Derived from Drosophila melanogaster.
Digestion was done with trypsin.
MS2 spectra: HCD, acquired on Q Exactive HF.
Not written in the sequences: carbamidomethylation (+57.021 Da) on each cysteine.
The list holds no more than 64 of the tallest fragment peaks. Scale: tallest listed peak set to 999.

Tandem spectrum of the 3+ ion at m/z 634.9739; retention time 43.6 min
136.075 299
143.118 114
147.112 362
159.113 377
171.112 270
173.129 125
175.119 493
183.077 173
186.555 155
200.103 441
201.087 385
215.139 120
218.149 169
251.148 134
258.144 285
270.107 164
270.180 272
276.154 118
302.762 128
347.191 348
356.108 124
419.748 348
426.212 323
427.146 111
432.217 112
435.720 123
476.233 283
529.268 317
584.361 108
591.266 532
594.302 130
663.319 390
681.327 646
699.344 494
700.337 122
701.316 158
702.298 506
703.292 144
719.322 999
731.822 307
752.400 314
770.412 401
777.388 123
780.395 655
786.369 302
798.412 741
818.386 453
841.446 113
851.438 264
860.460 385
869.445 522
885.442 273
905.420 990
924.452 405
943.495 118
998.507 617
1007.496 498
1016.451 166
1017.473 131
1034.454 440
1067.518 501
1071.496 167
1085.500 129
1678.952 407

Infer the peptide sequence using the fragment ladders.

Precursor at m/z 634.9739 and 3+, hence neutral mass 1901.900 Da.

y ions: C-terminus first, starting mass water plus a proton (19.018):
y1 147.112: +128.094 = K
y2 276.154: +129.042 = E
y3 347.191: +71.037 = A
y4 476.233: +129.042 = E
y5 591.266: +115.033 = D
y6 719.322: +128.056 = Q
y7 818.386: +99.064 = V
y8 905.420: +87.034 = S
y9 1034.454: +129.034 = E
From the last y ion up to MH+: 868.45 = a stretch that the mass alone does not identify

The b series is read from the N-terminus and starts from a proton (1.007):
b2 201.087: +200.080 = a gap, perhaps A + E
b 699.344: +498.257 = a stretch that the mass alone does not identify
b 798.412: +99.068 = V
b 869.445: +71.033 = A

Putting the steps together: {200.080}{498.257}VAESVQDEAEK. This is not a full sequence.

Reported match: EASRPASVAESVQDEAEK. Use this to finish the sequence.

200.080 = EA (calculated 200.080)
498.257 = SRPAS (calculated 498.255)
The peptide's calculated mass is 1901.897 Da.

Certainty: 0.99
Fragment matches:
- 147.112: y1
- 183.077: b2-H2O
- 201.087: b2
- 258.144: y2-H2O
- 270.107: b3-H2O
- 276.154: y2
- 347.191: y3
- 426.212: b4-H2O
- 476.233: y4
- 591.266: y5
- 594.302: b6-H2O
- 681.327: b7-H2O
- 699.344: b7
- 701.316: y6-H2O
- 702.298: y6-NH3
- 719.322: y6
- 770.412: a8
- 780.395: b8-H2O
- 798.412: b8
- 818.386: y7
- 841.446: a9
- 851.438: b9-H2O
- 869.445: b9
- 905.420: y8
- 1016.451: y9-H2O
- 1034.454: y9
- 1067.518: b11-H2O
Further peaks fit a co-eluting peptide: AVVLVEQPEQR, 2+, precursor 634.36. Ions: b2 171.112, y1 175.119, b3 270.180, y3 432.217, y4 529.268, y6 786.369, y7 885.442